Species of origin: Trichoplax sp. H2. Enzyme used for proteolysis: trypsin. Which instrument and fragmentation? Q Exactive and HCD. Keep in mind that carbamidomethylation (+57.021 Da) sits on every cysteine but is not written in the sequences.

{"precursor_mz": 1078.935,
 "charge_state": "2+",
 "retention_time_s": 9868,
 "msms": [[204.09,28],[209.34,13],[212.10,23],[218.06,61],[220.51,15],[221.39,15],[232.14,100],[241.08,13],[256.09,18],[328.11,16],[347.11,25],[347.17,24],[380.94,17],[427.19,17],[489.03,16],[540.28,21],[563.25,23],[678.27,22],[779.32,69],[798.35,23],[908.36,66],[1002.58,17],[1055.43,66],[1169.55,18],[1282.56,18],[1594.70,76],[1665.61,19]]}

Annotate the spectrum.
y2 232.14 | y14 1594.70 | y7 779.32 | y8 908.36 | y9 1055.43 | b2 218.06 | b3 347.11 | y3 347.17 | y5 563.25 | int(PN) 212.10 | y6 678.27 | int(PNTNL) 540.28 | y11 1282.56 | int(PNTN) 427.19

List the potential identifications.
GCEESPNTNLFETDTDDGR (confidence 0.99)

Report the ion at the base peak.
The peak at m/z 232.14 is assigned to y2, which represents the last 2 residues (GR), charge 1+.

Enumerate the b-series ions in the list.
b2 and b3.

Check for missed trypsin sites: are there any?
None were missed.